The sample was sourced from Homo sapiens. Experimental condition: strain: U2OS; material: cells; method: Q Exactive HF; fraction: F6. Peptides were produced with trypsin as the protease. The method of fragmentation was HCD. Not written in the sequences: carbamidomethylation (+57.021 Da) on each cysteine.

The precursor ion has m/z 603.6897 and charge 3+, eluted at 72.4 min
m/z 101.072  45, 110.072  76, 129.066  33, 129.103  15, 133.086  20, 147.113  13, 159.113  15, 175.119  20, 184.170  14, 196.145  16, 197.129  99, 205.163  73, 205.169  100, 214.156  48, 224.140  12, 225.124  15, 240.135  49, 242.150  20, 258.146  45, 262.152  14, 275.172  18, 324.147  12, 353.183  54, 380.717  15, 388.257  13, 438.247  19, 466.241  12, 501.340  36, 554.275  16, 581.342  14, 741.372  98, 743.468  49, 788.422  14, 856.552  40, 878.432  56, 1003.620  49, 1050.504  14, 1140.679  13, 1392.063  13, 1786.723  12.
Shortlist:
#1 QIQLWHFILELLQK (prob. 99%)
Modifications: none
Calculated monoisotopic mass: 1808.0349 Da
Order taken from the database: Q1-I2, Q3-W5, L9-E10
Identified fragments: {"110.072": "imm. H", "353.183": "b3-17", "1003.620": "y8", "743.468": "y6", "214.156": "a2", "101.072": "a1", "258.146": "y2-17", "856.552": "y7", "501.340": "y4", "242.150": "b2", "275.172": "y2", "129.103": "y1-18", "225.124": "b2-17", "788.422": "b6-18", "1140.679": "y9", "147.113": "y1", "388.257": "y3", "224.140": "b2-18", "324.147": "internal WH"}